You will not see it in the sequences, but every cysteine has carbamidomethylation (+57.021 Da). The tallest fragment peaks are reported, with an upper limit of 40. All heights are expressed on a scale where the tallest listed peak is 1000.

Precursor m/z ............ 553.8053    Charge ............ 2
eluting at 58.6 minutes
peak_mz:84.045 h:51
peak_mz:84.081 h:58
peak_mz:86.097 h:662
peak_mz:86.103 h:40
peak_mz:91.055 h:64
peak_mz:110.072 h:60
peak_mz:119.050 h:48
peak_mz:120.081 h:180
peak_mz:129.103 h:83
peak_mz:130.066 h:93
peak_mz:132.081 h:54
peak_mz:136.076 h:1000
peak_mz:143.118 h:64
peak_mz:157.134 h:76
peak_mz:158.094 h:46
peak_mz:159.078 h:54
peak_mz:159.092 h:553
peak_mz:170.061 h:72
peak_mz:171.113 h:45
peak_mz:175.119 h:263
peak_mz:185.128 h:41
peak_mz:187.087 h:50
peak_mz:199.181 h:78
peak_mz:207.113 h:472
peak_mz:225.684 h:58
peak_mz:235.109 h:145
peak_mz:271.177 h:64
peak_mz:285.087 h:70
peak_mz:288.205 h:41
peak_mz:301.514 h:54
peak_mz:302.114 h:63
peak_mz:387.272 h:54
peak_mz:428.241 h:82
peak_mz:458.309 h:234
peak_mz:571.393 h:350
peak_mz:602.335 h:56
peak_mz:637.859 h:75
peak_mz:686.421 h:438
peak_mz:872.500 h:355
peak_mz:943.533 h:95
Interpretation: YAWDLAVLR
Assignment confidence: 0.99
Other candidates: -
Monoisotopic mass: 1105.5920 Da | Mass error: +3.6 ppm | Bonds covered: 8 of 8 | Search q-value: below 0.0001 | Measured neutral mass: 1105.596 Da | Residues the ladder does not order: none
Ions assigned: 136.076 (immonium Y), 86.097 (immonium L/I), 159.092 (immonium W), 207.113 (a2), 686.421 (y6), 872.500 (y7), 571.393 (y5), 175.119 (y1), 458.309 (y4), 235.109 (b2), 943.533 (y8), 428.241 (y7-NH3²⁺), 157.134 (int(LA-CO)), 143.118 (int(AV-CO)), 271.177 (y2-NH3), 302.114 (int(WD)), 387.272 (y3), 158.094 (y1-NH3), 171.113 (int(AV)), 185.128 (int(LA)), 288.205 (y2)

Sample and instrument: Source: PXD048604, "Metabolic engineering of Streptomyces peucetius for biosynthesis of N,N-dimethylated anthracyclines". Sample species: Streptomyces peucetius subsp. caesius. Protein digestion was performed with trypsin. Spectra were acquired by HCD fragmentation; the instrument was Q Exactive HF.